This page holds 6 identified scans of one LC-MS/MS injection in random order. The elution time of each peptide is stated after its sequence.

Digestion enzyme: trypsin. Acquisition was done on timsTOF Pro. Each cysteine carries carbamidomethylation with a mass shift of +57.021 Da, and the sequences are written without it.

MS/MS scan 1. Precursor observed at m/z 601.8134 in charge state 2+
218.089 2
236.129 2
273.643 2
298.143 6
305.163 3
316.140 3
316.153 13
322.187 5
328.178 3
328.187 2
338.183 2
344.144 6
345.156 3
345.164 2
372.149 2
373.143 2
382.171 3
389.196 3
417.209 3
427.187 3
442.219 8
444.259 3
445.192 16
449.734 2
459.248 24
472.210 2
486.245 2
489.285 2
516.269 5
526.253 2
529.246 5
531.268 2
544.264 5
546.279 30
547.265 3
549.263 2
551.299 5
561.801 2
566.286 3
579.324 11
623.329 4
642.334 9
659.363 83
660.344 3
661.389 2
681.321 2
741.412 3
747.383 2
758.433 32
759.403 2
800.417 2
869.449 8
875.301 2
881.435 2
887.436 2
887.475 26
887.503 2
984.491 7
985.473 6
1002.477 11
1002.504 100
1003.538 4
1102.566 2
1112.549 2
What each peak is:
| m/z | ion |
|---|---|
| 322.19 | y2+ +FR |
| 459.25 | y3+ +H |
| 546.28 | y4+ +S |
| 659.36 | y5+ +L |
| 758.43 | y6+ +V |
| 887.48 | y7+ +E |
| 1002.50 | y8+ +D |
| 316.15 | b3+ +TVD |
| 445.19 | b4+ +E |
| 544.26 | b5+ +V |
| 881.44 | b8+ +LSH |
| 305.16 | y2-NH3+ |
| 442.22 | y3-NH3+ |
| 529.25 | y4-NH3+ |
| 642.33 | y5-NH3+ |
| 741.41 | y6-NH3+ |
| 984.49 | y8-H2O+ |
| 985.47 | y8-NH3+ |
| 298.14 | b3-H2O+ |
| 427.19 | b4-H2O+ |
| 526.25 | b5-H2O+ |
| 516.27 | a5+ |
| 338.18 | internal LSH |
| 344.14 | internal VDE |
Top hit: TVDEVLSHFR (0.99)
Recorded at 20.6 min

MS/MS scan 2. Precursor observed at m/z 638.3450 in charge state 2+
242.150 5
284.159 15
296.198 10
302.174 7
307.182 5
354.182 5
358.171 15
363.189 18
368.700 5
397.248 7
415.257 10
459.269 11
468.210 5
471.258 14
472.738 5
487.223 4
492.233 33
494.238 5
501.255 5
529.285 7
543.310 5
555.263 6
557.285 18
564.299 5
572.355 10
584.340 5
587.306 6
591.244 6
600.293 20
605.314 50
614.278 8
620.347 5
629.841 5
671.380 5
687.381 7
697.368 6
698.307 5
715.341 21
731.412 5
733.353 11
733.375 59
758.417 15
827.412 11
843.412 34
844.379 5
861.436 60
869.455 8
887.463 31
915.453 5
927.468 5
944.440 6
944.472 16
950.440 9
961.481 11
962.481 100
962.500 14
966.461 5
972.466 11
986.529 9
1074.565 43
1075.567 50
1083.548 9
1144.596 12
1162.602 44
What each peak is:
| m/z | ion |
|---|---|
| 363.19 | y3+ +DTK |
| 492.23 | y4+ +E |
| 605.31 | y5+ +L |
| 733.38 | y6+ +Q |
| 861.44 | y7+ +Q |
| 962.48 | y8+ +T |
| 1075.57 | y9+ +L |
| 1162.60 | y10+ +S |
| 415.26 | b4+ |
| 543.31 | b5+ +Q |
| 671.38 | b6+ +Q |
| 587.31 | y5-H2O+ |
| 944.47 | y8-H2O+ |
| 472.74 | y8-H2O++ |
| 529.29 | y9-H2O++ |
| 1144.60 | y10-H2O+ |
| 296.20 | b3-H2O+ |
| 397.25 | b4-H2O+ |
| 242.15 | internal QL |
| 302.17 | internal SLT |
| 358.17 | internal TQQ |
| 471.26 | internal LTQQ |
Top hit: ISLTQQLEDTK (0.99)
Recorded at 19.5 min

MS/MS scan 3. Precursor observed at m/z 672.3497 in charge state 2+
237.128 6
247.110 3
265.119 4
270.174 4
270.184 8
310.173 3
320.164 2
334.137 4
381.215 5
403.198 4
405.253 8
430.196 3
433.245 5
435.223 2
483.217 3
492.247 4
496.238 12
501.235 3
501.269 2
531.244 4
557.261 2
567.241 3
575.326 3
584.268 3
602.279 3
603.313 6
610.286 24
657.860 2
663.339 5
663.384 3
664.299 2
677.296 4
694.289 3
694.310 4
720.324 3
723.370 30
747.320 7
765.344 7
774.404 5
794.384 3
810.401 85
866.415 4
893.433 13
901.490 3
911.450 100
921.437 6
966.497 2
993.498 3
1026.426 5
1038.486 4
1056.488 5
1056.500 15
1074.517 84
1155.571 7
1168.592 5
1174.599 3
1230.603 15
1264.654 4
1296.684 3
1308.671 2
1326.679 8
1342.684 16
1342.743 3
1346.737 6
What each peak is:
| m/z | ion |
|---|---|
| 381.22 | y3+ +AYK |
| 496.24 | y4+ +D |
| 610.29 | y5+ +N |
| 723.37 | y6+ +L |
| 810.40 | y7+ +S |
| 911.45 | y8+ +T |
| 1074.52 | y9+ +Y |
| 1230.60 | y11+ +GV |
| 270.18 | b3+ +LGV |
| 433.25 | b4+ +Y |
| 893.43 | y8-H2O+ |
| 1056.50 | y9-H2O+ |
| 1155.57 | y10-H2O+ |
| 603.31 | b6-H2O+ |
| 405.25 | a4+ |
| 663.34 | precursor-H2O++ |
| 247.11 | internal YT-H2O |
| 265.12 | internal YT |
| 320.16 | internal GVY |
| 430.20 | internal SLND |
Top hit: LGVYTSLNDAYK (0.99)
Recorded at 21.0 min

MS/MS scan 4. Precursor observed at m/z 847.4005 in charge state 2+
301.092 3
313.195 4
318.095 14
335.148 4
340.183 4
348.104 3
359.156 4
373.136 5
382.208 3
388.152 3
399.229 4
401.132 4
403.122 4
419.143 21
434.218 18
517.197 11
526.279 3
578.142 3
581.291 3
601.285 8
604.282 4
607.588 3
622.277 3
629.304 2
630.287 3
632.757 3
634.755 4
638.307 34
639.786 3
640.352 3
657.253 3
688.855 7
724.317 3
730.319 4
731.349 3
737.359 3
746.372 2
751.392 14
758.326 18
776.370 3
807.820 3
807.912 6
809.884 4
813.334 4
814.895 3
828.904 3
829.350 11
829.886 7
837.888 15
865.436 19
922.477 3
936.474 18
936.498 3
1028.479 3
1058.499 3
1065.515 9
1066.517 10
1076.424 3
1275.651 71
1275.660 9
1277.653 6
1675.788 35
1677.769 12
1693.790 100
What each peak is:
| m/z | ion |
|---|---|
| 335.15 | y2+ +CR |
| 434.22 | y3+ +V |
| 581.29 | y4+ +F |
| 638.31 | y5+ +G |
| 751.39 | y6+ +L |
| 865.44 | y7+ +N |
| 936.47 | y8+ +A |
| 1065.52 | y9+ +E |
| 1275.65 | y11+ +PI |
| 688.86 | y12++ +T |
| 746.37 | y13++ +D |
| 318.10 | b3+ +SDD |
| 419.14 | b4+ +T |
| 758.33 | b7+ +PIE |
| 829.35 | b8+ +A |
| 737.36 | y13-H2O++ |
| 401.13 | b4-H2O+ |
| 1693.79 | precursor+ |
| 1066.52 | y9+ 13C |
Top hit: SDDTPIEANLGFVCR (0.99)
Recorded at 25.9 min

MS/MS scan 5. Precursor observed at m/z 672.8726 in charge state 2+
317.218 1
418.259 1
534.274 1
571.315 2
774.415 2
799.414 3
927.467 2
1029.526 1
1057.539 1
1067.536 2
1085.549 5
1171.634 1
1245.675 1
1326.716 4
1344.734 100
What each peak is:
| m/z | ion |
|---|---|
| 317.22 | y3+ +GIK |
| 418.26 | y4+ +T |
| 774.42 | y7+ +PMQ |
| 1245.68 | y11+ |
| 571.32 | b5+ |
| 799.41 | b7+ +PM |
| 927.47 | b8+ +Q |
| 1085.55 | b10+ +TG |
| 1067.54 | b10-H2O+ |
| 534.27 | b10-H2O++ |
| 1057.54 | a10+ |
| 1344.73 | precursor+ |
Top hit: VSVREPMQTGIK (0.99)
Recorded at 12.6 min

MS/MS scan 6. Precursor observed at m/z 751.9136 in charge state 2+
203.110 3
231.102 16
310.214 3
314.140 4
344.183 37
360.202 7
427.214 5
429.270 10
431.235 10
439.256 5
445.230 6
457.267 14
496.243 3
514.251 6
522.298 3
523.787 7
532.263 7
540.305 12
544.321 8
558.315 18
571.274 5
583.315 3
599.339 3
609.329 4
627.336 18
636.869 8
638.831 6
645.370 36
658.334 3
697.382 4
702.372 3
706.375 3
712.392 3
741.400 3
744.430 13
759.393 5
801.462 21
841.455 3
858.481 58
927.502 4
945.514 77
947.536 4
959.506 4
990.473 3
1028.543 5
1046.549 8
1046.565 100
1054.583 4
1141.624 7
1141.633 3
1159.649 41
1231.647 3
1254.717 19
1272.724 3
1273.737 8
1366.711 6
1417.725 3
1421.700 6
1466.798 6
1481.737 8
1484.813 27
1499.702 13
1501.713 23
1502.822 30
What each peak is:
| m/z | ion |
|---|---|
| 360.20 | y3+ +GQR |
| 431.24 | y4+ +A |
| 544.32 | y5+ +L |
| 645.37 | y6+ +T |
| 744.43 | y7+ +V |
| 801.46 | y8+ +G |
| 858.48 | y9+ +G |
| 945.51 | y10+ +S |
| 1046.57 | y11+ +T |
| 523.79 | y11++ |
| 1159.65 | y12+ +L |
| 1272.72 | y13+ +L |
| 636.87 | y13++ |
| 231.10 | b2+ +TE |
| 344.18 | b3+ +L |
| 457.27 | b4+ +L |
| 558.32 | b5+ +T |
| 702.37 | b7+ +SG |
| 759.39 | b8+ +G |
| 959.51 | b10+ +VT |
| 841.46 | y9-NH3+ |
| 927.50 | y10-H2O+ |
| 1028.54 | y11-H2O+ |
| 1141.63 | y12-H2O+ |
| 1254.72 | y13-H2O+ |
| 439.26 | b4-H2O+ |
| 540.31 | b5-H2O+ |
| 627.34 | b6-H2O+ |
| 1054.58 | b11-H2O+ |
| 429.27 | a4+ |
| 1502.82 | precursor+ |
Top hit: TELLTSGGVTLAGQR (0.99)
Recorded at 21.3 min